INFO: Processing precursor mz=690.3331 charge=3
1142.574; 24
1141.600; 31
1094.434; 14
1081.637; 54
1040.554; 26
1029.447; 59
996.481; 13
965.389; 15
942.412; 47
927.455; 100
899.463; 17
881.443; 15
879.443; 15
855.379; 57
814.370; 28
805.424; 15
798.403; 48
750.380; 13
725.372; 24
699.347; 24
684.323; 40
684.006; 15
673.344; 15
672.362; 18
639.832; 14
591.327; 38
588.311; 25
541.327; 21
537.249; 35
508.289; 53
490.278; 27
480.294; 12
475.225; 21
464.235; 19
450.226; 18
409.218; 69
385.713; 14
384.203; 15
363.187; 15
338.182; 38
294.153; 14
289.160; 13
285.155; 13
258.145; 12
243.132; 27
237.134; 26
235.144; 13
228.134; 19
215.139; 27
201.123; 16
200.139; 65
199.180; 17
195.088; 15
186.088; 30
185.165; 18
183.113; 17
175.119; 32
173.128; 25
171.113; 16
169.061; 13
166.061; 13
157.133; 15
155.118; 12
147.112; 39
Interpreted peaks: 147.11 [y1]; 171.11 [b2]; 258.15 [y2-18]; 363.19 [y3]; 450.23 [y4]; 464.24 [b8^2]; 537.25 [y5]; 684.32 [y6]; 699.35 [b6]; 798.40 [b7]; 855.38 [y8]; 899.46 [a8]; 927.46 [b8]; 942.41 [y9]; 1029.45 [y10]; 1040.55 [b9]
Match: IGVEHYVEISSGNFSSSEK
Estimated probability: 0.99
PTMs: none
Elemental formula: C90H137N23O33
Calculated monoisotopic mass: 2067.9749 Da
Mass error: +1.2 ppm
Matched intensity: 34%
Cleavages seen: 12 of 18
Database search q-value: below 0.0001
Neutral mass: 2067.977 Da
Order not fixed by the main ion series: I1-G2, V3-Y6, G12-N13, S17-E18

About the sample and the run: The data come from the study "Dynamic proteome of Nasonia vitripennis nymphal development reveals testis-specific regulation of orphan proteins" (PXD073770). The specimen is from Nasonia vitripennis. The protein sample was treated with trypsin for digestion. What were the spectra measured on? Q Exactive HF.